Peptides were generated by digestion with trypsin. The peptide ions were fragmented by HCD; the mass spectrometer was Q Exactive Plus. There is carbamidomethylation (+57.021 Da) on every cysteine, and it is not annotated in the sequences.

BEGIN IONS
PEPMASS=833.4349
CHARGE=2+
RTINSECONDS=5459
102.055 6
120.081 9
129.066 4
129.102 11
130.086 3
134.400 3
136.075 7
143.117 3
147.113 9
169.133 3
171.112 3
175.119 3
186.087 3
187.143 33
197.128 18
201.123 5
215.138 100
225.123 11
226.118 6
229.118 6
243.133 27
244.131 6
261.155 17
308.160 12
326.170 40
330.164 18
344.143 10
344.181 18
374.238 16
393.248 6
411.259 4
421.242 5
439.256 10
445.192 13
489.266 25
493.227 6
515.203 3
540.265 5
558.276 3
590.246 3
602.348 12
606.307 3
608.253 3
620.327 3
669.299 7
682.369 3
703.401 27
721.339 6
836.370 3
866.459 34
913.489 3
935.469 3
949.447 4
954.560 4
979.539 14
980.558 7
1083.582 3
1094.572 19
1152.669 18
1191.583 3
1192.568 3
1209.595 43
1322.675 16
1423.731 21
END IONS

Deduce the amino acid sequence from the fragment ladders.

The neutral mass of the precursor (m/z 833.4349, 2+) is 1664.855 Da.

Series: y; read from: C-terminus; start: water plus a proton (19.018):
y1 147.113: +128.095 = K
y2 261.155: +114.042 = N
y3 374.238: +113.083 = L/I
y4 489.266: +115.028 = D
y5 602.348: +113.082 = L/I
y6 703.401: +101.053 = T
y7 866.459: +163.058 = Y
y8 979.539: +113.080 = L/I
y9 1094.572: +115.033 = D
y10 1209.595: +115.023 = D
y11 1322.675: +113.080 = L/I
y12 1423.731: +101.056 = T
How far from the last y ion to MH+? 242.13 = a gap consistent with E + L/I, or K + N

b series, read from the N-terminus, beginning at a proton (1.007):
b2 243.133: +242.126 = a gap consistent with E + L/I, or K + N
b3 344.181: +101.048 = T

Partial sequence: [gap 242.126]TLDDLYTLDLNK. L = Leu or Ile.

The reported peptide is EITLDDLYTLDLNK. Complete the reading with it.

242.126: EI, 242.127 by calculation
The whole peptide comes to 1664.851 Da, against 1664.855 measured.

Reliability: almost certain, 99%
What each peak is:
  102.06 a1
  129.10 y1-H2O
  130.09 y1-NH3
  136.08 immonium Y
  147.11 y1
  201.12 LD-CO internal
  215.14 a2
  225.12 b2-H2O
  229.12 LD internal
  243.13 b2
  244.13 y2-NH3
  261.16 y2
  326.17 b3-H2O
  330.16 TLD internal
  344.14 LDD internal
  344.18 b3
  374.24 y3
  439.26 b4-H2O
  445.19 TLDD internal
  489.27 y4
  493.23 DLYT internal
  602.35 y5
  703.40 y6
  866.46 y7
  979.54 y8
  1094.57 y9
  1191.58 y10-H2O
  1192.57 y10-NH3
  1209.60 y10
  1322.68 y11
  1423.73 y12